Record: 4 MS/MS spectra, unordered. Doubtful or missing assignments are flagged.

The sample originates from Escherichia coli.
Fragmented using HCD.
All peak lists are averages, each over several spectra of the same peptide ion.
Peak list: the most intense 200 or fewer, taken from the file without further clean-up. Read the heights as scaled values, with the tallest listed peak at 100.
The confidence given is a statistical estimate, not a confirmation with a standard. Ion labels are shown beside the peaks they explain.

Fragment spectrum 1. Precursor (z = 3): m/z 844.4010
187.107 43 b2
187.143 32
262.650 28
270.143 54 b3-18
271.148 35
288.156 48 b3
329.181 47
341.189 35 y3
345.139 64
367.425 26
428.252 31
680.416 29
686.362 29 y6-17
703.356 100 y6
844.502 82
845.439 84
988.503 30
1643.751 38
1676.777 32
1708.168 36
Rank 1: SVTLN[Deamidated]VDQPAATC[Carbamidomethyl]WFHPHQHGK (tentative)

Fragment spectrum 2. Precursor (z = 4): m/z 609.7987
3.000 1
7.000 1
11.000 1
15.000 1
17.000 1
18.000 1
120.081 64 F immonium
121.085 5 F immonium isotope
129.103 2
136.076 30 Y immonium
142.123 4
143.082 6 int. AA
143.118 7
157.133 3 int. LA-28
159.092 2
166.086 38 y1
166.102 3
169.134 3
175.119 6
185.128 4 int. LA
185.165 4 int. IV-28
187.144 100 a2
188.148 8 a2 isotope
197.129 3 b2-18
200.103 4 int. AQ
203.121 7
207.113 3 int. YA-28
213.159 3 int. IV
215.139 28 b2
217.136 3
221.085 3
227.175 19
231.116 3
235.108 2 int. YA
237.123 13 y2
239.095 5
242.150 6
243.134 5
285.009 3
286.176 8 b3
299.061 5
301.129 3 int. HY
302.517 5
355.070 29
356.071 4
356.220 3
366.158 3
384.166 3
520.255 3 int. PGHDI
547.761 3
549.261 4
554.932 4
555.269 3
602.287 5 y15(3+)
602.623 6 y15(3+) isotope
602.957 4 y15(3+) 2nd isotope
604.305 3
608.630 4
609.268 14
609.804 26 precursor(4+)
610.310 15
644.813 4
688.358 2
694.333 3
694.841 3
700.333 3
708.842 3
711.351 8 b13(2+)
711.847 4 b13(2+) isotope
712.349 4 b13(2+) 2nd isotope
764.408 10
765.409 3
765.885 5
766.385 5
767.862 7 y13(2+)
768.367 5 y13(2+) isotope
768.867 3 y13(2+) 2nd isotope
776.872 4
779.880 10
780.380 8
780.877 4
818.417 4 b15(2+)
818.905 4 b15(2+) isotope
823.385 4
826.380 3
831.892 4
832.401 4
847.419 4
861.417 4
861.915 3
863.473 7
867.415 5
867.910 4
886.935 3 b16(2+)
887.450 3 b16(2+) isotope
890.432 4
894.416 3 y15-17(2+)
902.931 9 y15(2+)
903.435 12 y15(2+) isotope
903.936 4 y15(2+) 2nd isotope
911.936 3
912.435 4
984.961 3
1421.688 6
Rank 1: TLAAQFNRPGHDIVDHYTYAF (fairly confident)
Modifications: none
Monoisotopic mass: 2435.1658 Da

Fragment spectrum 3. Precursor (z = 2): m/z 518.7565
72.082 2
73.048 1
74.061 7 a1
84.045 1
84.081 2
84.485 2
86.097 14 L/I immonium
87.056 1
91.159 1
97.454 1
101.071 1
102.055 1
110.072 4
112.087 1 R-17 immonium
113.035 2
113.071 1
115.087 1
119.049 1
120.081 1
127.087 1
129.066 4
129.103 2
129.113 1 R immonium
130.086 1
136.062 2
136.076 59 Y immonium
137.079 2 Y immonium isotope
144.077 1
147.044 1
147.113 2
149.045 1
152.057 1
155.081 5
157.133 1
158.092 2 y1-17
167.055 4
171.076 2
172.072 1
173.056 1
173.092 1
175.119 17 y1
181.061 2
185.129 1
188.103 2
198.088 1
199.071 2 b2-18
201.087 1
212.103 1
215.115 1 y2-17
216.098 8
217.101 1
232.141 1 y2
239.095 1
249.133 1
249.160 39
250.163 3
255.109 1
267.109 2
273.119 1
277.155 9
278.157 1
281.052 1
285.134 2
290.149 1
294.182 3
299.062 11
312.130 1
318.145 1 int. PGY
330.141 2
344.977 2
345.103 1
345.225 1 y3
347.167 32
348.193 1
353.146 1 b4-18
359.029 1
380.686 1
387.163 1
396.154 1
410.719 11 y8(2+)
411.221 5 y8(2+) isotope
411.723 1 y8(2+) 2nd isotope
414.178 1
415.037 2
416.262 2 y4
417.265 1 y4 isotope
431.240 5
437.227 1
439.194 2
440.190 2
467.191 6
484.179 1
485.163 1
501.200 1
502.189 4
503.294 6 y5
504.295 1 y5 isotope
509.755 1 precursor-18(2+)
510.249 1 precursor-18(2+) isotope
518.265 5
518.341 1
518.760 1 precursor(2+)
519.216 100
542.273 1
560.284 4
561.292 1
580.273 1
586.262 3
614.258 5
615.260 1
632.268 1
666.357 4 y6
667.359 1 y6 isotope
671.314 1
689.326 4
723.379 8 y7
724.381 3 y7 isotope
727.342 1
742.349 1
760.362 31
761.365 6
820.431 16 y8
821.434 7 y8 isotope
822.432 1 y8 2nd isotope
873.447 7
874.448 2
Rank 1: TN[Deamidated]PGYSAIGR (confident)
Modifications: deamidation on N2
Monoisotopic mass: 1035.4985 Da
Likely co-fragmented peptide: YLAEEHFK [z=2] - 147.113 y1 | 277.155 b2 | 294.182 y2 | 348.193 b3 | 431.240 y3 | 560.284 y4 | 689.326 y5 | 760.362 y6 | 873.447 y7

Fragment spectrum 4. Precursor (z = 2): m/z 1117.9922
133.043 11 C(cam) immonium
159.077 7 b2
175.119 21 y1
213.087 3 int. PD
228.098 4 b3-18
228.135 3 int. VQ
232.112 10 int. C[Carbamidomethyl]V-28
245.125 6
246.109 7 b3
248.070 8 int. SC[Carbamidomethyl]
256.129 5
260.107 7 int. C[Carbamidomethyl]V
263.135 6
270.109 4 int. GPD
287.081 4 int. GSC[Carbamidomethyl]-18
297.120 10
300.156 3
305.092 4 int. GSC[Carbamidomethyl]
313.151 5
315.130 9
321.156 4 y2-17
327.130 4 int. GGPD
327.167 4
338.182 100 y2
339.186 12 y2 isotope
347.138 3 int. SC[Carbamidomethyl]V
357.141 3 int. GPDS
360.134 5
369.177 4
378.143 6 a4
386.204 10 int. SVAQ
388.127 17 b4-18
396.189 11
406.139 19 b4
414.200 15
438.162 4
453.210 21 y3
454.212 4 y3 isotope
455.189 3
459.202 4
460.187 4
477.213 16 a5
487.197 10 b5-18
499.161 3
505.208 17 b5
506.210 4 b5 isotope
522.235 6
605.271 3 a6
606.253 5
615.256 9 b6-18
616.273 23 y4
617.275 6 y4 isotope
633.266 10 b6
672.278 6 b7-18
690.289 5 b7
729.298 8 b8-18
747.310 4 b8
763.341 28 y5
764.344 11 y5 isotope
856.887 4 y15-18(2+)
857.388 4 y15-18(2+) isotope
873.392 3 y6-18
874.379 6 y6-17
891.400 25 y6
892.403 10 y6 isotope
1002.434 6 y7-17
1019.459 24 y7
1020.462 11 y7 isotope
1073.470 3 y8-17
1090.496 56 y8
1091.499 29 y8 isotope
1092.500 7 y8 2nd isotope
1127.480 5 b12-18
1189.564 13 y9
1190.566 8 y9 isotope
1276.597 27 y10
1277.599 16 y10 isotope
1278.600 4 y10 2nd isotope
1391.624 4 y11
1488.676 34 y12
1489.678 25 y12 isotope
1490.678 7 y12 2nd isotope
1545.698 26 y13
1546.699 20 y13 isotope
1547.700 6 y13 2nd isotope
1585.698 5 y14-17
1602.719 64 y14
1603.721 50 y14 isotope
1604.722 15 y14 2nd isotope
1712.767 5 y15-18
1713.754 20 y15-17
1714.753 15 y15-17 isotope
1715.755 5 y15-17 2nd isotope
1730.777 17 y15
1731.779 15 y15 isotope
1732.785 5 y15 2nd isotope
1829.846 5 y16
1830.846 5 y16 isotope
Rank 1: TGSC[Carbamidomethyl]VQGGPDSVAQQFYDYR (confident)
Modifications: carbamidomethylation on C4
Monoisotopic mass: 2233.9698 Da